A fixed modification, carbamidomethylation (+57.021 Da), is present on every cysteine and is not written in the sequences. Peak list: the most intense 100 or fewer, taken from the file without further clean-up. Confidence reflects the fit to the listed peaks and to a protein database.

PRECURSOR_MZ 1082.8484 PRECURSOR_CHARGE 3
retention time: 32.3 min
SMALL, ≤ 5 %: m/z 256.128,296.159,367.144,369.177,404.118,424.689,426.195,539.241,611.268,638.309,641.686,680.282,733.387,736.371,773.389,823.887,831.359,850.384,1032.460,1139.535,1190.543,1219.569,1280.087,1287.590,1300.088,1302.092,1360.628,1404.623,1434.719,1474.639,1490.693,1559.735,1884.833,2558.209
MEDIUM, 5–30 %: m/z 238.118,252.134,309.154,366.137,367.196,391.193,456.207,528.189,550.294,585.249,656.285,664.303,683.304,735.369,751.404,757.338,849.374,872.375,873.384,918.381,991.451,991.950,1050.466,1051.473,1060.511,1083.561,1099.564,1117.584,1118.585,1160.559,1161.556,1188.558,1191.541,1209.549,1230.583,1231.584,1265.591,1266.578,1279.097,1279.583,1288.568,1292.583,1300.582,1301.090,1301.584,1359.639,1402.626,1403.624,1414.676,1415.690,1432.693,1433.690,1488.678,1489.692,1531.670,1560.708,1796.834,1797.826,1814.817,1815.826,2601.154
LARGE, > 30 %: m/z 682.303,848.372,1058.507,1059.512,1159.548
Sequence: DAEPPTAPAEAPATLPASAEEATPLPASSDSER
Confidence in the match: 90%
Modifications: none
Elemental formula: C137H216N36O55
Precursor mass error: +0.7 ppm
Matched intensity: 61%
Bonds covered: 14 of 32
Measured neutral mass: 3245.523 Da
Annotation:
391.193 → y3
680.282 → y6
848.372 → y8
424.689 → y8 2+
1058.507 → y10
1159.548 → y11
1230.583 → y12
1359.639 → y13
1488.678 → y14
1559.735 → y15
823.887 → y16 2+
1814.817 → y18
611.268 → b6
682.303 → b7
1050.466 → b11
1432.693 → b15
831.359 → y8-NH3
1796.834 → y18-H2O
1190.543 → y24-NH3 2+
664.303 → b7-H2O
1032.460 → b11-H2O
1414.676 → b15-H2O
238.118 → int PAS-H2O
256.128 → int PAS
296.159 → int PPT
367.196 → int PPTA
369.177 → int APAE
456.207 → int PASAE
585.249 → int PASAEE
683.304 → b7 isotope
849.374 → y8 isotope
850.384 → y8 2nd isotope
1051.473 → b11 isotope
1059.512 → y10 isotope
1060.511 → y10 2nd isotope
1160.559 → y11 isotope
1161.556 → y11 2nd isotope
1231.584 → y12 isotope
1415.690 → b15-H2O isotope
1433.690 → b15 isotope
1489.692 → y14 isotope
1490.693 → y14 2nd isotope
1797.826 → y18-H2O isotope
1815.826 → y18 isotope

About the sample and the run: Material from Canis lupus lupus was analysed. The study tests whether an injectable silk fibroin hydrogel containing magnetic nanohydroxyapatite and/or osteogenic growth peptide promotes osteogenic differentiation of canine periodontal ligament stem cells. Proteomics of cells cultured with the different hydrogel formulations was used to identify the signalling pathways involved. The digestion used trypsin. Spectrometer: Q Exactive.